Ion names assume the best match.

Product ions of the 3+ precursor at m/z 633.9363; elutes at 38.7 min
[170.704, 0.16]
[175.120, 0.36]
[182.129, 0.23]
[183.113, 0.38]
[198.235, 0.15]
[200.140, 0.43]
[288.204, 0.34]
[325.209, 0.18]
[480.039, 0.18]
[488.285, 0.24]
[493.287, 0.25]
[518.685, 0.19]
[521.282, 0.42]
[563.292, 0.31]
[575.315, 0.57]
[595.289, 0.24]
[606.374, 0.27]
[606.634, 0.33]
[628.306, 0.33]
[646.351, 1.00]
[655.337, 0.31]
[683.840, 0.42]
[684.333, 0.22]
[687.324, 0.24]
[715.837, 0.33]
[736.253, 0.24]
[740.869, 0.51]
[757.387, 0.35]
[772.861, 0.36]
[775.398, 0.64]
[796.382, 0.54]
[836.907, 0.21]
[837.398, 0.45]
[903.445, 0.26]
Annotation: y6 at 646.35; y7 at 775.40; y5 at 575.32; y1 at 175.12; y7-H2O at 757.39; y2 at 288.20; y9 at 903.45; b6-H2O at 736.25; y4 at 488.29; b9-H2O++ at 518.69
Potential peptides: {"EHDEQDENGAEASAELR": "probable, 90%"}
Modified residues: none | Formula: C74H114N24O35 | Theoretical neutral mass: 1898.7878 Da | Mass error: -0.4 ppm | Matched intensity: 36% | Bonds covered: 7 of 16 | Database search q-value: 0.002 | Species: Mus musculus | Precursor neutral mass: 1898.787 Da | Peptide ends: one end was not made by the enzyme | Stretches of unproven order: E1-N8, G9-A10, A14-E15

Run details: Origin (species): Mus musculus. The proteins had been digested by trypsin. Instrument: Orbitrap Exploris 480, HCD.